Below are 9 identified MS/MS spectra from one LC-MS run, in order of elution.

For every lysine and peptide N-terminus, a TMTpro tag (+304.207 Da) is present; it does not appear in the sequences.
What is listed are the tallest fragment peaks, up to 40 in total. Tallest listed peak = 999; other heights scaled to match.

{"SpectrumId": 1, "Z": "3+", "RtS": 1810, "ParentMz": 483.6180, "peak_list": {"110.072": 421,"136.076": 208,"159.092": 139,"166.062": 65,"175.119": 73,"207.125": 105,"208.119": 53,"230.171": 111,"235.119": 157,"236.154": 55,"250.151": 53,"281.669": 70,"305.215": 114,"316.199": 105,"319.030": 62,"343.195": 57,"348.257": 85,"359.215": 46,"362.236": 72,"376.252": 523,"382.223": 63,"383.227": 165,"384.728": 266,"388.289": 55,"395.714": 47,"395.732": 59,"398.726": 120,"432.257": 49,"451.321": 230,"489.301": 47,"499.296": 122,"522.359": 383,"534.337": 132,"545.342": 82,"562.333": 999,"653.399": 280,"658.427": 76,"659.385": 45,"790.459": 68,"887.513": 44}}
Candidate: AWPHMAK
Est. probability: 0.99
From protein: Triokinase/FMN cyclase (Tkfc, Q8VC30)
Residues: 335-341
Assignments: 562.333 is b2 | 376.252 is b1 | 110.072 is Imm-H | 522.359 is y2 | 653.399 is y3 | 451.321 is y1 | 235.119 is int(PH) | 159.092 is Imm-W | 534.337 is a2 | 398.726 is b4^2 | 305.215 is whole tag | 207.125 is int(PH-28) | 348.257 is a1 | 790.459 is y4 | 395.732 is y4^2 | 659.385 is b3 | 887.513 is y5

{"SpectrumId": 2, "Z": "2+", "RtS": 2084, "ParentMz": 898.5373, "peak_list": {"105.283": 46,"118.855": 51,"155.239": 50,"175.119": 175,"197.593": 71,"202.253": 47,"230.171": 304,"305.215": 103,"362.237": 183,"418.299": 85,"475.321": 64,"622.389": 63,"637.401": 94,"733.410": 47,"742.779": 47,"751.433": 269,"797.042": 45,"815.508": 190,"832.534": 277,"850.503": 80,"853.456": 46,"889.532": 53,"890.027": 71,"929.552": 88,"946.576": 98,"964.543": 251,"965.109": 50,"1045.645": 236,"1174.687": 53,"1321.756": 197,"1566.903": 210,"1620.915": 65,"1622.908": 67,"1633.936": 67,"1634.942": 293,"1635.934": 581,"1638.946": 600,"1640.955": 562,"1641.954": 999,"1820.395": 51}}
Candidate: GLFEVNPQKR
Est. probability: 0.99
From protein: Adipocyte plasma membrane-associated protein (Apmap, Q9D7N9)
Residues: 170-179
Assignments: 832.534 is y4 | 751.433 is b4 | 964.543 is b6 | 1045.645 is y6 | 1321.756 is y8 | 815.508 is y4-17 | 362.237 is b1 | 175.119 is y1 | 305.215 is whole tag | 946.576 is y5 | 929.552 is y5-17 | 850.503 is b5 | 890.027 is prec-17^2 | 475.321 is b2 | 622.389 is b3 | 1174.687 is y7 | 889.532 is prec-18^2

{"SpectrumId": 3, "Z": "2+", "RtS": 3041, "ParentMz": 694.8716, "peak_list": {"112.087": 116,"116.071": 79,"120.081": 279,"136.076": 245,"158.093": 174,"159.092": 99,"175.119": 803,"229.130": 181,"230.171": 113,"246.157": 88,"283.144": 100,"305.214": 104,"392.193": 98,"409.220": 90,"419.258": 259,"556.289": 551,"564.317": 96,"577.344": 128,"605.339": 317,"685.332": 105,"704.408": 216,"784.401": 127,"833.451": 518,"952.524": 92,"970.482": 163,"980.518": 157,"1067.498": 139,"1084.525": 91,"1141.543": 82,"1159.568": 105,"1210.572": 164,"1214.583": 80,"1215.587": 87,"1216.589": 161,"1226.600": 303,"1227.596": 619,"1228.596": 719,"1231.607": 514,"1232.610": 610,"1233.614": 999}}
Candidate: NWVEFYAR
Est. probability: 0.99
From protein: Ketosamine-3-kinase (Fn3krp, Q8K274)
Residues: 163-170
Assignments: 175.119 is y1 | 556.289 is y4 | 833.451 is b4 | 605.339 is b2 | 120.081 is Imm-F | 419.258 is b1 | 136.076 is Imm-Y | 704.408 is b3 | 229.130 is y2-17 | 158.093 is y1-17 | 970.482 is y7 | 980.518 is b5 | 577.344 is a2 | 784.401 is y6 | 112.087 is Imm-R-17 | 685.332 is y5 | 305.214 is whole tag | 159.092 is Imm-W | 392.193 is y3-17 | 952.524 is a5 | 409.220 is y3 | 246.157 is y2

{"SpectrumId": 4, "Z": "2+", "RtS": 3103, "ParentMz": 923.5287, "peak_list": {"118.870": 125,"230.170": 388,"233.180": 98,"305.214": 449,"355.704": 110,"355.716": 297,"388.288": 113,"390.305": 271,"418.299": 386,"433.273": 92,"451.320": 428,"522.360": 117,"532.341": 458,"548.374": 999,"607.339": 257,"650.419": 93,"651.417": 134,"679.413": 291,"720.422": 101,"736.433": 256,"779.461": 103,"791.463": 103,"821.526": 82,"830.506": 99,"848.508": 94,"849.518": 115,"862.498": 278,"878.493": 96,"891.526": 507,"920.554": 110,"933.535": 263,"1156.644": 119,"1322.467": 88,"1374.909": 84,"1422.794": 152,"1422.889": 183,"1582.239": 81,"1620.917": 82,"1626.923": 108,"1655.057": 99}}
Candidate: LNFGLAM(ox)EQAK
Est. probability: 0.99
From protein: Triokinase/FMN cyclase (Tkfc, Q8VC30)
Residues: 116-126
Assignments: 891.526 is prec-64^2 | 532.341 is b2 | 305.214 is whole tag | 451.320 is y1 | 418.299 is b1 | 679.413 is b3 | 862.498 is y5-64 | 390.305 is a1 | 933.535 is y6-64 | 736.433 is b4 | 651.417 is a3 | 522.360 is y2 | 849.518 is b5 | 920.554 is b6 | 779.461 is y4 | 650.419 is y3 | 821.526 is a5

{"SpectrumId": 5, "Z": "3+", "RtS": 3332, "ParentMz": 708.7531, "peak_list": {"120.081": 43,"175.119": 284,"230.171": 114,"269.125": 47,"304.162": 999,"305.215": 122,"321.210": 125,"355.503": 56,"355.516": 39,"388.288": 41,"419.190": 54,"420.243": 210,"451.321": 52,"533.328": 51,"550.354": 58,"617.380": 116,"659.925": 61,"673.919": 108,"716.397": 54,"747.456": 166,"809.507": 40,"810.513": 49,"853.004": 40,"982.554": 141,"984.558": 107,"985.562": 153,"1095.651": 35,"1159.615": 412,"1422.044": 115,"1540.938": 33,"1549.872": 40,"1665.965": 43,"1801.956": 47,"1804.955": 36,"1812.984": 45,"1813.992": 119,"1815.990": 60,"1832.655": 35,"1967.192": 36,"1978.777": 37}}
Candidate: DLKPGNIFLVDER
Est. probability: 0.99
From protein: Interferon-induced, double-stranded RNA-activated protein kinase (Eif2ak2, Q03963)
Residues: 376-388
Assignments: 304.162 is y2 | 1159.615 is y10 | 175.119 is y1 | 420.243 is b1 | 747.456 is b8^2 | 305.215 is whole tag | 617.380 is b6^2 | 673.919 is b7^2 | 419.190 is y3 | 533.328 is b2 | 269.125 is int(PGN) | 120.081 is Imm-F | 853.004 is y12^2

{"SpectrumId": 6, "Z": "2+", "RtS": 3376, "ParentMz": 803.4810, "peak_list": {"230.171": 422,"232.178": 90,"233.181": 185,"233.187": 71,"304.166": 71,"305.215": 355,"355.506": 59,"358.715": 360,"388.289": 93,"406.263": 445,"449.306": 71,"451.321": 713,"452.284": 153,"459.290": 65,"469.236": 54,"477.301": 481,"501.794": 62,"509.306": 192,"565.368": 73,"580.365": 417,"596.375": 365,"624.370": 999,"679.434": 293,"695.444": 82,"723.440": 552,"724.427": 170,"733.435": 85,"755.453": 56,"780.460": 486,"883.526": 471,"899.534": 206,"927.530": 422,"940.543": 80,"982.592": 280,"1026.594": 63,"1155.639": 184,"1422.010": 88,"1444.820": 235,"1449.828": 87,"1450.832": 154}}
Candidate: TAFVGFVEK
Est. probability: 0.99
Assignments: 624.370 is b3 | 451.321 is y1 | 723.440 is b4 | 780.460 is b5 | 477.301 is b2 | 883.526 is y5 | 406.263 is b1 | 927.530 is b6 | 580.365 is y2 | 596.375 is a3 | 305.215 is whole tag | 679.434 is y3 | 982.592 is y6 | 899.534 is a6 | 1155.639 is b8 | 695.444 is a4 | 449.306 is a2 | 304.166 is int(FVG) | 459.290 is b2-18 | 1026.594 is b7

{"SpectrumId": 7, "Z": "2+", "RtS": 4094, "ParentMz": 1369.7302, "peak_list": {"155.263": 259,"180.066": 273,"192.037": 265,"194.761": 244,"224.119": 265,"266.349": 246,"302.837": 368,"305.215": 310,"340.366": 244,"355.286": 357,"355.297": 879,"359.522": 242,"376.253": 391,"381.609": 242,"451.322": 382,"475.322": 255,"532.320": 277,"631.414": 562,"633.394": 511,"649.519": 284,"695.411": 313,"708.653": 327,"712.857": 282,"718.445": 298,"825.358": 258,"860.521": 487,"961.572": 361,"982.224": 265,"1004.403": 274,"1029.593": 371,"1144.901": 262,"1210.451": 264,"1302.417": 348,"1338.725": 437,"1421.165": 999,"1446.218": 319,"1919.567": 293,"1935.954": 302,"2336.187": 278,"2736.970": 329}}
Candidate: AVASLNTPFMPPDPDVSPM(ox)K
Est. probability: 0.85
Not ruled out: other (confidence 0.15)
From protein: Bifunctional epoxide hydrolase 2 (Ephx2, P34914)
Residues: 352-371
Assignments: 631.414 is y3-64 | 633.394 is b4 | 860.521 is b6 | 1338.725 is y10-64 | 376.253 is b1 | 451.322 is y1 | 1029.593 is y7-64 | 961.572 is b7 | 695.411 is y3 | 305.215 is whole tag | 718.445 is y4-64 | 475.322 is b2

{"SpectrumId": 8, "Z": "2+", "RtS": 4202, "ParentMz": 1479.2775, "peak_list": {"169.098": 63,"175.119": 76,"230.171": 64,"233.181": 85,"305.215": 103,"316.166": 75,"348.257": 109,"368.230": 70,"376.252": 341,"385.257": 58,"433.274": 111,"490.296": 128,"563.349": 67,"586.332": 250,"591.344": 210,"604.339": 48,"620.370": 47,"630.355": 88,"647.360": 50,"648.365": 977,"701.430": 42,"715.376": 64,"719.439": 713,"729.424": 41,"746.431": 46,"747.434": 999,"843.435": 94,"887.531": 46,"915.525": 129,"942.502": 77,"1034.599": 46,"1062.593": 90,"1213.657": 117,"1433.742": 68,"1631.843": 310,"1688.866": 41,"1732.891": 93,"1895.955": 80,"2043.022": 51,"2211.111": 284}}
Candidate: AGGTGVPAFYTPTGYGTLVQEGGSPIR
Est. probability: 0.99
From protein: Succinyl-CoA:3-ketoacid coenzyme A transferase 2A, mitochondrial (Oxct2a, Q9JJN4)
Residues: 147-173
Assignments: 747.434 is b6 | 648.365 is b5 | 719.439 is a6 | 376.252 is b1 | 1631.843 is y16 | 2211.111 is y21 | 586.332 is y6 | 591.344 is b4 | 915.525 is b8 | 490.296 is b3 | 1213.657 is y12 | 433.274 is b2 | 348.257 is a1 | 305.215 is whole tag | 843.435 is y8 | 1732.891 is y17 | 1062.593 is b9 | 630.355 is b5-18 | 1895.955 is y18 | 942.502 is y9 | 175.119 is y1 | 316.166 is int(PAF) | 368.230 is y3-17 | 1433.742 is y14 | 563.349 is a4 | 715.376 is y7 | 169.098 is int(PA) | 385.257 is y3 | 2043.022 is y19 | 620.370 is a5 | 887.531 is a8 | 1034.599 is a9 | 729.424 is b6-18

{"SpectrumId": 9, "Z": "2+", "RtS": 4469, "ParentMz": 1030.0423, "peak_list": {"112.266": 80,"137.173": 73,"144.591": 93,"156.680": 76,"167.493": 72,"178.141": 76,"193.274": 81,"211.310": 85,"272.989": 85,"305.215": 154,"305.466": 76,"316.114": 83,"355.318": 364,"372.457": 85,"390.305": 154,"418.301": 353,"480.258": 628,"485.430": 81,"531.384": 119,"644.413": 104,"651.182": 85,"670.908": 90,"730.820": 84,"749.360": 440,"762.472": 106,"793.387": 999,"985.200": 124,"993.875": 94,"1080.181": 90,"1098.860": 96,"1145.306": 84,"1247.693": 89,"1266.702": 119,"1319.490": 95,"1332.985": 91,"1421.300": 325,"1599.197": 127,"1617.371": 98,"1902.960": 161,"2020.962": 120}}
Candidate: LLSSGFEIDTPDTFGR
Est. probability: 0.90
From protein: Serine/threonine-protein phosphatase 6 regulatory ankyrin repeat subunit B (Ankrd44, B2RXR6)
Residues: 391-406
Assignments: 793.387 is y7 | 480.258 is y4 | 418.301 is b1 | 305.215 is whole tag | 390.305 is a1 | 531.384 is b2 | 1266.702 is b9 | 762.472 is b5

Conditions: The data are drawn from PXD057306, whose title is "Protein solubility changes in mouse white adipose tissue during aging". This one is from Mus musculus. Sample conditions: run type: fraction series; material: white adipose tissue; fraction: basic pH reverse phase fraction 40. Protein digestion was performed with trypsin. Instrument: Q Exactive HF (fragmentation by HCD).